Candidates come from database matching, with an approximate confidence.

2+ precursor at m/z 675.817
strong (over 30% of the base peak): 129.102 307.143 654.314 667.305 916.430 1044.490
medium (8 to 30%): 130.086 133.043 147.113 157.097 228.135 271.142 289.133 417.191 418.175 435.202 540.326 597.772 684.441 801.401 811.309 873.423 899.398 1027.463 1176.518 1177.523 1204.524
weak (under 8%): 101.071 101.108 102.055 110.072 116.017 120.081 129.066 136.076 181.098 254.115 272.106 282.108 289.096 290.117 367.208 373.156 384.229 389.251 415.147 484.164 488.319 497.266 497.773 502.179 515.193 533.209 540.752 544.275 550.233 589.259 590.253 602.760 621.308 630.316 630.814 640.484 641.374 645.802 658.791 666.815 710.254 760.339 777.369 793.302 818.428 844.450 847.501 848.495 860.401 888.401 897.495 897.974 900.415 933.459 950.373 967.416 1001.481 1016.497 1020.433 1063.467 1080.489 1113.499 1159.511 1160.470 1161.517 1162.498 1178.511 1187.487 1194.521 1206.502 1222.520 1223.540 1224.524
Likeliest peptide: (+43.01)-INLRTC(+57.02)DQC(+57.02)K (0.99)
PTMs: carbamylation on the N-terminus, carbamidomethylation on C6 and carbamidomethylation on C9 | Calculated mass: 1349.6180 Da | Intensity explained: 74% | Bonds covered: 9 of 9 | Source protein: Zinc finger protein basonuclin-2 (BNC2, Q6ZN30) | Position in protein: 129-138 | Protein's organism: Homo sapiens | Observed mass: 1349.619 Da
Assigned peaks: 916.430 = b(7)+; 129.102 = a(1)+; 307.143 = y(2)+; 1044.490 = b(8)+; 667.305 = p-NH3++; 418.175 = y(3)-NH3+; 147.113 = y(1)+; 435.202 = y(3)+; 133.043 = C(cam) immonium; 597.772 = y(9)++; 130.086 = y(1)-NH3+; 417.191 = y(3)-H2O+; 1204.524 = b(9)+; 157.097 = b(1)+; 271.142 = b(2)+; 540.326 = b(4)+; 1177.523 = y(9)-NH3+; 811.309 = y(6)+; 289.133 = y(2)-H2O+; 801.401 = b(6)+; 1176.518 = y(9)-H2O+; 1027.463 = b(8)-NH3+; 228.135 = internal-NL; 899.398 = b(7)-NH3+; 666.815 = p-H2O++; 550.233 = y(4)+; 1194.521 = y(9)+; 967.416 = y(7)+; 101.071 = Q immonium; 1063.467 = y(8)-NH3+; 1080.489 = y(8)+; 641.374 = b(5)+; 540.752 = y(8)++; 290.117 = y(2)-NH3+; 1016.497 = a(8)+; 289.096 = internal-QC(+57.02); 950.373 = y(7)-NH3+; 1187.487 = b(9)-NH3+; 710.254 = y(5)+; 589.259 = y(9)-NH3++; 533.209 = y(4)-NH3+; 793.302 = y(6)-H2O+; 254.115 = b(2)-NH3+; 384.229 = b(3)+; 602.760 = b(9)++; 101.108 = K immonium

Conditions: Sample species: Homo sapiens. Conditions of this sample: strain: U2OS; treatment: hydroxyurea; time: 24 h; extract: His10-SUMO-2 conjugate purification (denaturing). The protein sample was treated with trypsin for digestion. For these spectra the fragmentation method was HCD.